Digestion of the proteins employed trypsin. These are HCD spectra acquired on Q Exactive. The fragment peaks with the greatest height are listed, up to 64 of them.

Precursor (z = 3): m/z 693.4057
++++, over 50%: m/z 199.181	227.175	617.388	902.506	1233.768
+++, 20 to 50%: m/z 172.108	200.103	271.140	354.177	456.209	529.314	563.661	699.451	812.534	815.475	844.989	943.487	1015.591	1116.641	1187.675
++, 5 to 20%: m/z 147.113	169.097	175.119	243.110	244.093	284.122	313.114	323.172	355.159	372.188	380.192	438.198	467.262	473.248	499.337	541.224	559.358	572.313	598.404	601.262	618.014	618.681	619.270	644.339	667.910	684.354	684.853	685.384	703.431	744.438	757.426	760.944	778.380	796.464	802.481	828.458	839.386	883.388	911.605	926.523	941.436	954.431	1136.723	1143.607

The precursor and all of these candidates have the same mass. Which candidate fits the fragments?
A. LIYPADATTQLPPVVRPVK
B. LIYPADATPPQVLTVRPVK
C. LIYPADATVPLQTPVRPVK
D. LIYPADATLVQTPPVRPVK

Chosen: B (LIYPADATPPQVLTVRPVK). Count the b and y ions that match: 12 for A, 16 for B, 12 for C and 12 for D.

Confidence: firm, 99%
Peak identities: 147.113 is y1, 499.337 is y4, 598.404 is y5, 699.451 is y6, 812.534 is y7, 911.605 is y8, 1136.723 is y10, 1233.768 is y11, 617.388 is y11 2+, 667.910 is y12 2+, 703.431 is y13 2+, 760.944 is y14 2+, 796.464 is y15 2+, 844.989 is y16 2+, 563.661 is y16 3+, 926.523 is y17 2+, 618.014 is y17 3+, 227.175 is b2, 199.181 is a2, 284.122 is int PAD, 323.172 is int PPQ, 355.159 is int PADA, 456.209 is int PADAT